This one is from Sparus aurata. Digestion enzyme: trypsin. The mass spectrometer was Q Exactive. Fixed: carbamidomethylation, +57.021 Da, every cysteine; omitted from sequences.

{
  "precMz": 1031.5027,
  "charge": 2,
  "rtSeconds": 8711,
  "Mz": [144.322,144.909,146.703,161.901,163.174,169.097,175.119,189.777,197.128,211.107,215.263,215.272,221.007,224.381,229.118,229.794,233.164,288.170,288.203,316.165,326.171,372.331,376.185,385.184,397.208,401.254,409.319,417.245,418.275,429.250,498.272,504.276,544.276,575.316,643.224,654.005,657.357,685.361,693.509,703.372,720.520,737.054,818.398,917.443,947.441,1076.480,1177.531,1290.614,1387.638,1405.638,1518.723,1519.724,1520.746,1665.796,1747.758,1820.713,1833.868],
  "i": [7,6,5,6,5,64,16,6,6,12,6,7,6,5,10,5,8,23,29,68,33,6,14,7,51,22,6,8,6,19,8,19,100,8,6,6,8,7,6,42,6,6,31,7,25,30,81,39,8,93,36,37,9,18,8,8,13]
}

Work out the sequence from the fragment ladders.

The precursor ion (m/z 1031.5027, charge 2+) has a neutral mass of 2060.991 Da.

y ladder, read from the C-terminal end, beginning with water plus a proton (19.018):
y1 175.119: +156.101 = R
y2 288.203: +113.084 = L/I
y3 417.245: +129.042 = E
y4 504.276: +87.031 = S
y5 575.316: +71.040 = A
y6 703.372: +128.056 = Q
y7 818.398: +115.026 = D
y8 947.441: +129.043 = E
y9 1076.480: +129.039 = E
y10 1177.531: +101.051 = T
y11 1290.614: +113.083 = L/I
y12 1405.638: +115.024 = D
y13 1518.723: +113.085 = L/I
y14 1665.796: +147.073 = F
y16 1833.868: +168.072 = possibly A + P
Going from the last y ion to the whole peptide (MH+): 228.13 = possibly D + L/I, or E + V

b series, N-terminal end first, starting from the mass of a proton (1.007):
b2 229.118: +228.111 = possibly D + L/I, or E + V, or M + P
b3 326.171: +97.053 = P
b4 397.208: +71.037 = A
b5 544.276: +147.068 = F
b6 657.357: +113.081 = L/I

Reading, N- to C-terminus: {228.111}PAFLDLTEEDQASELR (unresolved stretches are given as masses). Mass does not tell L from I, so L stands for either.

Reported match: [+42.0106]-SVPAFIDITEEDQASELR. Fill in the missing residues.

228.111: [+42.0106]-SV, 228.111 by calculation
Total: 2060.990 Da calculated, 2060.991 Da from the precursor.

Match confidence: 0.99
Interpreted peaks: y1 = 175.119, y2 = 288.203, y3 = 417.245, y4 = 504.276, y5 = 575.316, y6 = 703.372, y7 = 818.398, y8 = 947.441, y9 = 1076.480, y10 = 1177.531, y11 = 1290.614, y12 = 1405.638, y13 = 1518.723, y14 = 1665.796, y16 = 1833.868, y16++ = 917.443, b2 = 229.118, b3 = 326.171, b4 = 397.208, b5 = 544.276, b6 = 657.357, y6-H2O = 685.361, y12-H2O = 1387.638, b2-H2O = 211.107, PA internal = 169.097, VP internal = 197.128, PAF internal = 316.165, FID internal = 376.185, PAFI internal = 429.250, y13 M+1 = 1519.724